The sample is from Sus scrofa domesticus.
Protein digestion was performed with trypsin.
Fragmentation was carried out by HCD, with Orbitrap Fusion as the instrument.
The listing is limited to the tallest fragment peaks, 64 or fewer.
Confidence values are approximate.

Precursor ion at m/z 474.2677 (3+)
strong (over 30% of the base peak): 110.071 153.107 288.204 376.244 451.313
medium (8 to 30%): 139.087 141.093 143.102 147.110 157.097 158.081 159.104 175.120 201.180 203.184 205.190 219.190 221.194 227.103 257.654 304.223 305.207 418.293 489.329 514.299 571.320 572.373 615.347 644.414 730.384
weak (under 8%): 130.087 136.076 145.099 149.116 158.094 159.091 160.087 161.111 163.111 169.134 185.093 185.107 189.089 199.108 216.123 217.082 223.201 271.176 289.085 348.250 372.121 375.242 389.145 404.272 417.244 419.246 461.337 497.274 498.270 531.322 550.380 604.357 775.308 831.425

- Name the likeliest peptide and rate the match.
  [iTRAQ8plex]-AITTDTPELR
Confidence: confident
Runners-up: -

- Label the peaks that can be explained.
  y1-NH3	158.094
y1	175.120
y4^2	257.654
y2-NH3	271.176
y2	288.204
a1	348.250
b1	376.244
y3	417.244
a2	461.337
b2	489.329
y4-NH3	497.274
y4	514.299
b3-H2O	572.373
y5	615.347
y6	730.384
y7	831.425